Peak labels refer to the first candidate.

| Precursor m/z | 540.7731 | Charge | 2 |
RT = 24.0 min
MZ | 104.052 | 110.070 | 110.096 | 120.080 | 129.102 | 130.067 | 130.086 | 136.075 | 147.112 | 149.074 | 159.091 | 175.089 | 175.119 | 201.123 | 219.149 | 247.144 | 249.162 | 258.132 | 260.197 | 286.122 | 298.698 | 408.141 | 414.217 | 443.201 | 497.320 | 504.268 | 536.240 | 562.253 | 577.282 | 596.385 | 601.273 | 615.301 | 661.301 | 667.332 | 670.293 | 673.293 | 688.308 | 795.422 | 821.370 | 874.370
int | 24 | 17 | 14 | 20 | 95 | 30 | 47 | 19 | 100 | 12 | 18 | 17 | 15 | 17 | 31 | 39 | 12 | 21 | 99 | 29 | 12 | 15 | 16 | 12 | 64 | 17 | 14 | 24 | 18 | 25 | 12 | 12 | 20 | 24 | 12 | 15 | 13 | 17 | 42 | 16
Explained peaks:
imm(M): 104.052
y1-H2O: 129.102
a1: 130.067
y1-NH3: 130.086
imm(Y): 136.075
y1: 147.112
y2: 260.197
b2: 286.122
int. YED: 408.141
b3: 414.217
y4: 504.268
int. KYED: 536.240
b4: 577.282
y5: 667.332
b5-H2O: 688.308
y6: 795.422
Rank 1: [+26.0157]-MQKYEDIK
Confidence in the match: fairly high
Close rivals: nothing close
Precursor error: -0.4 ppm | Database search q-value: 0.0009 | Protein match: Neuronal membrane glycoprotein M6-a (Gpm6a, P35802) | Neutral mass: 1079.532 Da

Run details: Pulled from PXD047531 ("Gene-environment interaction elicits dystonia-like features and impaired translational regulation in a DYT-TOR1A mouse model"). Taxonomy: Mus musculus. Experimental condition: material: cerebral cortex; treatment: naive (no nerve injury); fraction: 5. Protease used: trypsin. The measurements used Orbitrap Fusion as the mass spectrometer and HCD for fragmentation.